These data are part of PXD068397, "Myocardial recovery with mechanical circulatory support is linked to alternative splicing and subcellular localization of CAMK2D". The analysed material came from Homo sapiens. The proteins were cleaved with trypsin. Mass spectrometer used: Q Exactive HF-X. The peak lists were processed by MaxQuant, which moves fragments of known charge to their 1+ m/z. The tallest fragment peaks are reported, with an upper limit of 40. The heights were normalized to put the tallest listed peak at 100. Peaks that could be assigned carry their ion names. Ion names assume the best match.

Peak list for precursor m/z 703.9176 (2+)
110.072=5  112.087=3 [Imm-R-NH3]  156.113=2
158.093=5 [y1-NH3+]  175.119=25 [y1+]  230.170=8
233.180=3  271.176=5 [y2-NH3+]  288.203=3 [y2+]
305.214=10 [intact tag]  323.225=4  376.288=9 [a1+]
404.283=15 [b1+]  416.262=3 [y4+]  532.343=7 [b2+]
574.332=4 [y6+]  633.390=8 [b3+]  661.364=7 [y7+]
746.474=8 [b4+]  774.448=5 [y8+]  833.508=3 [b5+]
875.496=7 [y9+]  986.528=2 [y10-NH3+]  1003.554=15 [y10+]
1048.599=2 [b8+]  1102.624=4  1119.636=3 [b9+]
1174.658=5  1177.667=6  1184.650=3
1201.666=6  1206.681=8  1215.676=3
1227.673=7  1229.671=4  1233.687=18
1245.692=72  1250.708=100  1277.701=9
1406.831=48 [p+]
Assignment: (tmtpro)-VQTISGTGALR (very strong)
Error: -0.5 ppm
Share of listed intensity explained: 42%
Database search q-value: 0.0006
From protein: Aspartate aminotransferase, mitochondrial (GOT2, P00505)
Location: 129-139
Precursor neutral mass: 1405.821 Da
Specificity: one end was not made by the enzyme